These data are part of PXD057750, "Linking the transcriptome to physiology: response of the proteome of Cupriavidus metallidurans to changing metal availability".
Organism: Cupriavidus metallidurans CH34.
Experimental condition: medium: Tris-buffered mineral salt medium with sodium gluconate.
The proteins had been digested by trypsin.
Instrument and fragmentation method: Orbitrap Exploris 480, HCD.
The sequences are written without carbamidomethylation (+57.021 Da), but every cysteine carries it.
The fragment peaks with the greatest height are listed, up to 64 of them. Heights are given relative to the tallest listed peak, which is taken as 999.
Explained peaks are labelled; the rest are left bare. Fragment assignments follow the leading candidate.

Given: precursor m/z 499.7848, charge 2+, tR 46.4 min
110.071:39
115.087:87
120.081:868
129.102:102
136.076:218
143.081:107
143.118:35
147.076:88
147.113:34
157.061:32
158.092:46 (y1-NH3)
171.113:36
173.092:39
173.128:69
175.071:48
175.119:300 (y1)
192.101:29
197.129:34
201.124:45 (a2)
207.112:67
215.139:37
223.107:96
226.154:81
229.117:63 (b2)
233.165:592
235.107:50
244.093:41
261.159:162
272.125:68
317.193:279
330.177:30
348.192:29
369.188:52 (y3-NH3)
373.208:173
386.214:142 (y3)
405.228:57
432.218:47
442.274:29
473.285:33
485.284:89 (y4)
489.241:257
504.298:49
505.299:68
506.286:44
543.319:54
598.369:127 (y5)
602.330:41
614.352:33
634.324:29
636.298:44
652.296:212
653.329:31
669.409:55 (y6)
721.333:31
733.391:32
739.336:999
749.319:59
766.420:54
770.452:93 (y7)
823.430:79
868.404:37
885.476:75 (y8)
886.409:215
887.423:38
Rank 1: IDTALVPNR - 0.99
Chemical formula: C43H75N13O14; Intensity explained: 15%; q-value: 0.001; Protein match: Cytochrome C (Rmet_5347, Q1LCC0); Protein positions: 159-167; Order taken from the database: P7-N8
Probably mixed in: LFSYGDAAR, charge 2, m/z 500.25; its peaks: b2 261.159, y3 317.193, b3 348.192, y4 432.218, y5 489.241, y7 739.336, y8 886.409